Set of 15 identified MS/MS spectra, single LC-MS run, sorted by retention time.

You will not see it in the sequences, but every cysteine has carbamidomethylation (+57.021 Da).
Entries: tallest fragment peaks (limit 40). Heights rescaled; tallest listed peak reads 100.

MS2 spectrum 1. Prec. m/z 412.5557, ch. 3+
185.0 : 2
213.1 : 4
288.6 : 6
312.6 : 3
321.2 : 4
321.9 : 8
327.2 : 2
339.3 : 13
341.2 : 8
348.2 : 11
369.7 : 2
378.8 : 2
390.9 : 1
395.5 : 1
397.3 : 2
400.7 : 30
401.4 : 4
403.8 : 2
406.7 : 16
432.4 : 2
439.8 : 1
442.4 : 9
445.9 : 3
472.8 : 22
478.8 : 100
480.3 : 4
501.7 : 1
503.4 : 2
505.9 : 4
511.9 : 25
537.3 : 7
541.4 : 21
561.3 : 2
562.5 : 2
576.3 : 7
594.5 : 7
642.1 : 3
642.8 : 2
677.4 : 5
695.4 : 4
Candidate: RATLVTGGSSMR - good
Fragment matches:
321.9  b6++
339.3  y7-H2O++
348.2  y7++
369.7  b8-H2O++
378.8  b8++
406.7  prec-H2O+++
442.4  b4
480.3  y4
537.3  y5
541.4  b5
576.3  y6-H2O
594.5  y6
677.4  y7-H2O
695.4  y7

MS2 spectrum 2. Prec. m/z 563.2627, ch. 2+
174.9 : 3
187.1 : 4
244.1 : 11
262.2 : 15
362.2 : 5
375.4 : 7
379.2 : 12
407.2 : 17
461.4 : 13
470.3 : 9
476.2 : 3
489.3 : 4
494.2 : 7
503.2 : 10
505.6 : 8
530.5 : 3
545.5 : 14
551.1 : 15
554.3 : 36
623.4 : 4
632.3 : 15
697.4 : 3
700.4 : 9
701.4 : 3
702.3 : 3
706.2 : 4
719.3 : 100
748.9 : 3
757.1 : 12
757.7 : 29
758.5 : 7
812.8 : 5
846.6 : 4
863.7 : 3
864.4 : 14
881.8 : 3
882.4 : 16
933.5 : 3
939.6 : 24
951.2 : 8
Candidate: DAGYSEQLSR - firm
Fragment matches:
187.1  b2
244.1  b3
262.2  y2
375.4  y3
379.2  a4
407.2  b4
461.4  y8-H2O++
470.3  y8++
476.2  b5-H2O
494.2  b5
503.2  y4
554.3  prec-H2O++
623.4  b6
632.3  y5
719.3  y6
864.4  b8
882.4  y7
933.5  b9-H2O
939.6  y8

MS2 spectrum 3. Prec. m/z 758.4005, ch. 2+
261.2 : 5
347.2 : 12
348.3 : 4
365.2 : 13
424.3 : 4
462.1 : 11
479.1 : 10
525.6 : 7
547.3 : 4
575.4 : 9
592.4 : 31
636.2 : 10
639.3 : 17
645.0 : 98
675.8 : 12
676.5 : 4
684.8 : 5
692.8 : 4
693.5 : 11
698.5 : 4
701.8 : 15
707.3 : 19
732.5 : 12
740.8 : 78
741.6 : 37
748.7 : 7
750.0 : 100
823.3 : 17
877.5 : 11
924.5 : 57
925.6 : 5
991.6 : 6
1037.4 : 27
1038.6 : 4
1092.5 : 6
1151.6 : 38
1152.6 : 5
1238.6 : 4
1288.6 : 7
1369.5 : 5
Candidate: INHNITALNTYNK - firm
Fragment matches:
261.2  y2
347.2  b3-H2O
365.2  b3
424.3  y3
462.1  b4-NH3
479.1  b4
575.4  b5-NH3
592.4  b5
639.3  y5
645.0  y11++
692.8  y12-H2O++
693.5  b6
701.8  y12++
823.3  y7
877.5  b8
924.5  y8
925.6  y8 isotope
991.6  b9
1037.4  y9
1038.6  y9 isotope
1092.5  b10
1151.6  y10
1152.6  y10 isotope
1238.6  b11-NH3
1288.6  y11

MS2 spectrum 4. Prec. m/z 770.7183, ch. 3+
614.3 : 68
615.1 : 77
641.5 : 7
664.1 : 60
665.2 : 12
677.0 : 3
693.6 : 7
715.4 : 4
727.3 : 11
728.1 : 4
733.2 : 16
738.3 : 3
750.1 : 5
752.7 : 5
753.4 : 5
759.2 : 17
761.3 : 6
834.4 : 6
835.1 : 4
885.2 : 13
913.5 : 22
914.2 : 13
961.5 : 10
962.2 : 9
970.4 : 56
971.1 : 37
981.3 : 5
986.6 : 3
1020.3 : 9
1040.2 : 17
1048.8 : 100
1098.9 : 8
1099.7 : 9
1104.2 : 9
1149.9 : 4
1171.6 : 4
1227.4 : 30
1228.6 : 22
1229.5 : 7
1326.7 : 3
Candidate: ITGVNGTDVTAYHSINNAATYK - firm
Fragment matches:
677.0  y12++
727.3  y13++
733.2  y21+++
834.4  y15++
885.2  y16++
913.5  y17++
961.5  y18-H2O++
970.4  y18++
981.3  y9
1020.3  y19++
1048.8  y20++
1098.9  y21++

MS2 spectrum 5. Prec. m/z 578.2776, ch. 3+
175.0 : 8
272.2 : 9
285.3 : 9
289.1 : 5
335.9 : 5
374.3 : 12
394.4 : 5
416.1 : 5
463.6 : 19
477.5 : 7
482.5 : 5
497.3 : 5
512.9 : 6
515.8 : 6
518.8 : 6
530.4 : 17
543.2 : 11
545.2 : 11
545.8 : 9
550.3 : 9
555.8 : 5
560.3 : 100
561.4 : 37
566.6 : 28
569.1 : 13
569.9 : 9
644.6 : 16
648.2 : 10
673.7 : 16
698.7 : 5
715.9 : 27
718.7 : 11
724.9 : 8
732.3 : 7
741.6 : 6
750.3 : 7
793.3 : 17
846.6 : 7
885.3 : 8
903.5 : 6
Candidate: NGLPYVSVDGDQTDPR - good
Fragment matches:
175.0  y1
272.2  y2
285.3  b3
545.2  b5 or y10++
550.3  b11-H2O++
644.6  b6
673.7  b13++
715.9  y13-H2O++
724.9  y13++
885.3  y8-H2O
903.5  y8

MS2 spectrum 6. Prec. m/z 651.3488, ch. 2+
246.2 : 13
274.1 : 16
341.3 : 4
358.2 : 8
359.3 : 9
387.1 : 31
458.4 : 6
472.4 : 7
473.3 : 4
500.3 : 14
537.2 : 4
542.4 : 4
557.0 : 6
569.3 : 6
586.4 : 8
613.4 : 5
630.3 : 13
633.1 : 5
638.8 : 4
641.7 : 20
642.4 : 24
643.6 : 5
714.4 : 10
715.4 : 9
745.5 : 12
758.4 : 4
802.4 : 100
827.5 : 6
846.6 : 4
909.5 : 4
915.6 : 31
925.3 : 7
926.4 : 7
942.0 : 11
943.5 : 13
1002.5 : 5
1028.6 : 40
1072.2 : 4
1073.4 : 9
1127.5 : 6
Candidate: CILLGDGDVALR - firm
Fragment matches:
246.2  a2
274.1  b2
341.3  y3-H2O
359.3  y3
387.1  b3
472.4  a4
500.3  b4
613.4  y6-NH3
630.3  y6
642.4  prec-H2O++
745.5  y7
802.4  y8
915.6  y9
925.3  b9-H2O
926.4  b9-NH3
943.5  b9
1028.6  y10
1127.5  b11

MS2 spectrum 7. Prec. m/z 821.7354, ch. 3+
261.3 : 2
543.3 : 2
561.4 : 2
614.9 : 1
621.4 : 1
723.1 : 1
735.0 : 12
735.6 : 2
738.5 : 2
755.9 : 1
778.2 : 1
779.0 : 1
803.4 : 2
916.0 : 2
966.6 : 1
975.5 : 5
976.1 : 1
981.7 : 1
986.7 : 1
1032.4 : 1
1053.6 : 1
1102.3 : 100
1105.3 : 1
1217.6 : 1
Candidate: IM[Oxidation]PGVSQVGVFDTAFHQTMPER - good
Fragment matches:
735.0  y20+++
975.5  y17++
1102.3  y20++

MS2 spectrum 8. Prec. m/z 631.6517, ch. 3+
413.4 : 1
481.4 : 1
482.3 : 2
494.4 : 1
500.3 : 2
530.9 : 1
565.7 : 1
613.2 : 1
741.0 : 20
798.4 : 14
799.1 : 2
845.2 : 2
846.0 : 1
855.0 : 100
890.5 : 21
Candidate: IALDPAMTELFDEKDGK - good
Fragment matches:
741.0  y13++
798.4  y14++
855.0  y15++
890.5  y16++

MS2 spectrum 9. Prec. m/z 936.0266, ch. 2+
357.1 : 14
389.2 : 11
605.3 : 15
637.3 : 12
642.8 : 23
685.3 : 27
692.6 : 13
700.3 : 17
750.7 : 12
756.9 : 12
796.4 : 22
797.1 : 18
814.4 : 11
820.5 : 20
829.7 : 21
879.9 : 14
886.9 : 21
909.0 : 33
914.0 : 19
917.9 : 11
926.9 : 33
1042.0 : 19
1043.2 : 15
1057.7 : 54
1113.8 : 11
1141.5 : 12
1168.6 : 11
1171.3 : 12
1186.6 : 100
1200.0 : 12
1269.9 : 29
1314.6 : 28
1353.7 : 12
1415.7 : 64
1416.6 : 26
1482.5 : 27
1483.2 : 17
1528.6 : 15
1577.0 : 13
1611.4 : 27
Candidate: VNEITKEDIVELVEIK - firm
Fragment matches:
389.2  y3
685.3  b6
796.4  b7-H2O
814.4  b7
820.5  y14-H2O++
829.7  y14++ or y7
886.9  y15++
926.9  prec-H2O++
1057.7  y9
1141.5  b10
1168.6  y10-H2O
1186.6  y10
1314.6  y11
1415.7  y12
1416.6  y12 isotope
1528.6  y13

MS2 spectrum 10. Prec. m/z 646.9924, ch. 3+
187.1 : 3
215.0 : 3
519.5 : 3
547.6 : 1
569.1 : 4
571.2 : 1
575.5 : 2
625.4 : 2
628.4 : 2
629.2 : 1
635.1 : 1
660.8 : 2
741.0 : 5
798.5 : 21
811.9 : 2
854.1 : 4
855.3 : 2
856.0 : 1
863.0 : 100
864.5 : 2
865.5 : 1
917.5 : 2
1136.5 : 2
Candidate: DVEDCALVLNAIVGHDAK - good
Fragment matches:
187.1  a2
215.0  b2
519.5  y10++
569.1  y11++
625.4  y12++
741.0  y14++
798.5  y15++
854.1  y16-H2O++
863.0  y16++

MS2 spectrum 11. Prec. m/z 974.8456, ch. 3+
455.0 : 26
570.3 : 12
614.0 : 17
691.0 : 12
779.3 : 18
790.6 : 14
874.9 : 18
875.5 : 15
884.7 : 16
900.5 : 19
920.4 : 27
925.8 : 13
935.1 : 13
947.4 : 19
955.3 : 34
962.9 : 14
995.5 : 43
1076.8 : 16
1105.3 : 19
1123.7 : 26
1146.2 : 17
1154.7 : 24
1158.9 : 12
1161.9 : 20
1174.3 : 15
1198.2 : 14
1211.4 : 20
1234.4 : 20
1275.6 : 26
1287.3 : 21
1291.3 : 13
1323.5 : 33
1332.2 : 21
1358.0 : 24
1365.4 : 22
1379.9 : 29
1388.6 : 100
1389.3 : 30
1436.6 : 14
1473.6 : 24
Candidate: NNILSQAAQSM[Oxidation]LAQANQQPQGVLQLLQ - good
Fragment matches:
455.0  b4
614.0  y5
779.3  b15++
900.5  b17++
955.3  b18-H2O++
995.5  y9
1076.8  b20++
1105.3  b21++ or y10-H2O
1154.7  b22++
1174.3  b11
1211.4  b23++
1234.4  y11-NH3
1275.6  b24++
1287.3  b12
1323.5  b25-H2O++ or b25-NH3++
1332.2  b25++
1365.4  y12
1388.6  b26++
1436.6  y13

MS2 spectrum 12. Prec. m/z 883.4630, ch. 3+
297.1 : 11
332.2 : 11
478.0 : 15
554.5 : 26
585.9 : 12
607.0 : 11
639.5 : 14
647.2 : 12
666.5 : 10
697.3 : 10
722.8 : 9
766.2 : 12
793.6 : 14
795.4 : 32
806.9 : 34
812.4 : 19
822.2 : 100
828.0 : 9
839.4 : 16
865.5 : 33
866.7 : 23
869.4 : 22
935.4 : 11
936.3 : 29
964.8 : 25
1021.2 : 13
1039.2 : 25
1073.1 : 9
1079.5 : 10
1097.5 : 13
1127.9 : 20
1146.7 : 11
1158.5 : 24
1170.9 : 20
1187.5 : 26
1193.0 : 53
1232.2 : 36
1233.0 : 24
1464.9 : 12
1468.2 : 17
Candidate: NAPIVLLDEATAFADPENEHLIQK - good
Fragment matches:
554.5  y9++
806.9  y14++
822.2  y22+++
964.8  y17++
1021.2  y18++
1187.5  b22++
1232.2  y22++

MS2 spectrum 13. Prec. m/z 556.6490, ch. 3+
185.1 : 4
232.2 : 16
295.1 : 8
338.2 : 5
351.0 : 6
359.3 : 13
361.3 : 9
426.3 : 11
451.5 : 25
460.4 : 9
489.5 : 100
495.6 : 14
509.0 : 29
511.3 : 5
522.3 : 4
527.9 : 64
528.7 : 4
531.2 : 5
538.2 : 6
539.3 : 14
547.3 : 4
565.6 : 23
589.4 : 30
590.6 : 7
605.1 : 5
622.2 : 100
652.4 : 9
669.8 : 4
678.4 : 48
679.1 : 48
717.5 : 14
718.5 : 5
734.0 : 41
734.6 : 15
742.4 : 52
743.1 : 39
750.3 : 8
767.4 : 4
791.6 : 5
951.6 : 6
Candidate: SPQLILDAIKEVEGR - firm
Fragment matches:
185.1  b2
232.2  y2
359.3  y6++
361.3  y3
426.3  b4
451.5  y8++
460.4  y4
495.6  y13+++
509.0  y9++
527.9  y14+++
539.3  b5
565.6  y10++
589.4  y5
605.1  b11++
622.2  y11++
652.4  b6
678.4  y12++
717.5  y6
718.5  y6 isotope
742.4  y13++
767.4  b7
951.6  b9

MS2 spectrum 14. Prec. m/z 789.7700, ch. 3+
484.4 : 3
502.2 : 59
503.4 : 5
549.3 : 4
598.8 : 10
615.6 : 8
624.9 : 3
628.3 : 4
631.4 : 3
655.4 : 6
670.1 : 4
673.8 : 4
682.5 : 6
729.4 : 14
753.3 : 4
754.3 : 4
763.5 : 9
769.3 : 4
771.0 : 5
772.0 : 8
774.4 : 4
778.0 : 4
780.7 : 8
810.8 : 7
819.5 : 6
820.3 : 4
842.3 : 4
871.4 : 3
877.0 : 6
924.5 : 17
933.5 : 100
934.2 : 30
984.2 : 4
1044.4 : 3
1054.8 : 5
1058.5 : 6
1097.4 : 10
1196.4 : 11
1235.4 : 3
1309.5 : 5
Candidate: IQDSAINELLVLDTINLPEEK - good
Fragment matches:
502.2  y4
503.4  y4 isotope
549.3  b10++
598.8  b11++
628.3  b6
655.4  b12++
729.4  y6
763.5  b14++
842.3  y7
871.4  b8
877.0  b16++
924.5  b17-H2O++
933.5  b17++
1058.5  y9
1097.4  b10
1196.4  b11

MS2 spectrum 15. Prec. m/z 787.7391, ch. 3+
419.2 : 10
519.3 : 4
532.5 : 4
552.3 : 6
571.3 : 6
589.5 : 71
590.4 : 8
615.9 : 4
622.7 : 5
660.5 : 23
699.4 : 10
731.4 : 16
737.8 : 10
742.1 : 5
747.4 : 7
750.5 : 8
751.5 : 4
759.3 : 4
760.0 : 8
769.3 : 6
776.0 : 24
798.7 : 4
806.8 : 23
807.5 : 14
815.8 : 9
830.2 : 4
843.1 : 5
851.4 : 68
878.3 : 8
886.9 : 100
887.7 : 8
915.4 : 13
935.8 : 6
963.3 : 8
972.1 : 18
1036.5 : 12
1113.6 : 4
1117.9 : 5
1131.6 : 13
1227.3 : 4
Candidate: QQVYEVLDGVLGDTLAAGLEDR - good
Fragment matches:
419.2  y3
519.3  b4
571.3  y5-H2O
589.5  y5
590.4  y5 isotope
615.9  y12++
660.5  y6
731.4  y7
747.4  b6
750.5  b14-H2O++
815.8  b15++
851.4  b16++
886.9  b17++
915.4  b18++
972.1  b19++
1036.5  b20++
1113.6  b10-H2O
1131.6  b10

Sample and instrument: The study's record names Acetobacterium wieringae and Anaerotignum neopropionicum DSM 3847. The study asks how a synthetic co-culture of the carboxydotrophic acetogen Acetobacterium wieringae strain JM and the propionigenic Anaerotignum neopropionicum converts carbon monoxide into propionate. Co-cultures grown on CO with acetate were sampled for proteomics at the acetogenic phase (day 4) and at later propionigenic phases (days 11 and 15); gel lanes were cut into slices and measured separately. Sample conditions: strain: Acetobacterium wieringae strain JM + Anaerotignum neopropionicum DSM 3847; material: cell pellet; treatment: carbon monoxide with 20 mM acetate; medium: basal medium with 1 mM formate, 0.1 g/L yeast extract, 20 mM acetate, CO/N2/CO2 (50:30:20) headspace; time: day 15; extract: SDS lysate, in-gel trypsin digest; fraction: gel slice 2. The peptides come from proteins digested with trypsin. How were the spectra acquired? On LTQ Orbitrap, using CID. Fragment masses are of low resolution, good to about 0.5 m/z.